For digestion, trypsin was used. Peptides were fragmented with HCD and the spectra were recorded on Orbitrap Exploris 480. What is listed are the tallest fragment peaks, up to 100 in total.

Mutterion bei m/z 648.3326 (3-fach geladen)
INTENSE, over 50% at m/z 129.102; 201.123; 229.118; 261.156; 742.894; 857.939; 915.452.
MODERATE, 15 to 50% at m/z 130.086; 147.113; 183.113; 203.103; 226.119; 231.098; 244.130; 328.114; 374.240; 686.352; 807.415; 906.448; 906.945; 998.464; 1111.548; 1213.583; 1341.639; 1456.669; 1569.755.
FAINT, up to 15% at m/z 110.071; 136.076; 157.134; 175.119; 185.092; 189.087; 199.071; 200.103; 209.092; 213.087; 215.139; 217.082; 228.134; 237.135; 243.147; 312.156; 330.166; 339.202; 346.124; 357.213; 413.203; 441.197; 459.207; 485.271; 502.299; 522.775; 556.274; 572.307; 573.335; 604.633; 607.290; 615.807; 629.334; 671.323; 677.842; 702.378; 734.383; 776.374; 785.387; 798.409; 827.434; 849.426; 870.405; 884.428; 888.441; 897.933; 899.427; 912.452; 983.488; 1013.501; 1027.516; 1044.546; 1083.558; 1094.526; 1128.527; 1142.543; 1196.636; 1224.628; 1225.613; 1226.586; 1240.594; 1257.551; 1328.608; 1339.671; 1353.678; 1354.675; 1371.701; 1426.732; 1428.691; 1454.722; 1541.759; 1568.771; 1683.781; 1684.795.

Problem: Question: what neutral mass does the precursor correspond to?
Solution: It is 1941.976 Da, since (m/z − 1.00728) × 3 gives that value.

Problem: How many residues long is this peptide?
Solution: It has 17 residues.

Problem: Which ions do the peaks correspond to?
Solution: y1 147.113, y2 261.156, y3 374.240, y4 502.299, y5 573.335, y6 702.378, y8 888.441, y9 1044.546, y9++ 522.775, y10++ 572.307, y11++ 629.334, y12 1371.701, y12++ 686.352, y13++ 742.894, y14++ 807.415, y15++ 857.939, y16++ 915.452, b2 229.118, b3 330.166, b4 459.207, b14 1569.755, y1-H2O 129.102, y1-NH3 130.086, y2-H2O 243.147, y2-NH3 244.130, y3-NH3 357.213, y4-NH3 485.271, y9-NH3 1027.516, y12-H2O 1353.678, y12-NH3 1354.675, y12-NH3++ 677.842, y13-NH3++ 734.383, y14-H2O++ 798.409, y15-NH3++ 849.426, y16-H2O++ 906.448, y16-NH3++ 906.945, b3-H2O 312.156, b4-H2O 441.197, b14-H2O++ 776.374, a2 201.123, a14 1541.759, internal DT-CO 189.087, internal DT-H2O 199.071, internal AQ 200.103, internal TE-CO 203.103, internal TE-H2O 213.087, internal DT 217.082, internal LN 228.134, internal TE 231.098, internal DTE-H2O 328.114, internal DTE 346.124

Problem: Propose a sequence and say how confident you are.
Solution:
* IDTELNNVRGEEAQLNK (secure, 99%)

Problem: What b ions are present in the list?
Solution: b2, b3, b4 and b14.

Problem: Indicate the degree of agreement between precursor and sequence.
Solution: Referenced to the computed m/z of 648.3325, the error is +0.2 ppm.

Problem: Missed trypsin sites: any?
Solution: 1 missed: after R9.